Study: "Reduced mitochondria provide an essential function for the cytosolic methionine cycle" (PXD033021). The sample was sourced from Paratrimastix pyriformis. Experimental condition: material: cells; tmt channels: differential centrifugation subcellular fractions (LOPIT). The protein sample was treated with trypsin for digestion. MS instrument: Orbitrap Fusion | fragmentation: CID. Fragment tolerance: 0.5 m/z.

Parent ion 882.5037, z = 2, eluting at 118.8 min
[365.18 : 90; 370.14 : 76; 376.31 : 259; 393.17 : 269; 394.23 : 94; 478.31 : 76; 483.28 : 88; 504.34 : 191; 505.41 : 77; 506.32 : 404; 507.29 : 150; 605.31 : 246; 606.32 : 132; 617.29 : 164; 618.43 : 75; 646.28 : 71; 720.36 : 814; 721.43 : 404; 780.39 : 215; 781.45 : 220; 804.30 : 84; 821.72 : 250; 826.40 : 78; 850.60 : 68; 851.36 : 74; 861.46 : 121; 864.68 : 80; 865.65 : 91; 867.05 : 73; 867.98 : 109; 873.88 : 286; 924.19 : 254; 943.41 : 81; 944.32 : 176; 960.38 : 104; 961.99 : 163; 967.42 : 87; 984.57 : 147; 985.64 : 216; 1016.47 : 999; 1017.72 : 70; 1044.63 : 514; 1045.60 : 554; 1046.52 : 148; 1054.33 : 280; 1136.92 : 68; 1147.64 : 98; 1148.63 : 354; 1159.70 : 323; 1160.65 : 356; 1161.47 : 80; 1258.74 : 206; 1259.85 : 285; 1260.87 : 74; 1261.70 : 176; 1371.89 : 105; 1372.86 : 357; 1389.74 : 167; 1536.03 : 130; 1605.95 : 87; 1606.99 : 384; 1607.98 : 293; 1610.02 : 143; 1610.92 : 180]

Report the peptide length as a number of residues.
Residues: 10.

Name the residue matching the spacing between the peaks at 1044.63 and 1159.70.
That is a gap of 115.07, so it matches aspartate (D) (residue mass 115.03).

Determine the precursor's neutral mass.
Taking the proton mass 1.00728 off the m/z and then multiplying by 2 gives 1762.993 Da.

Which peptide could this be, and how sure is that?
[TMT6plex]-YLVDTYYLQK[TMT6plex] (high)

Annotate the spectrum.
720.36 b4
1044.63 y6
721.43 b4 iso1
506.32 b2
1159.70 y7
393.17 b1
376.31 y1
605.31 b3
780.39 y4
1258.74 y8
504.34 y2
617.29 y3
507.29 b2 iso1
984.57 b6
1371.89 y9
1147.64 b7
394.23 b1 iso1
365.18 a1
943.41 y5
505.41 y2 iso1
478.31 a2
618.43 y3 iso1

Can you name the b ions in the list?
b1, b2, b3, b4, b6 and b7.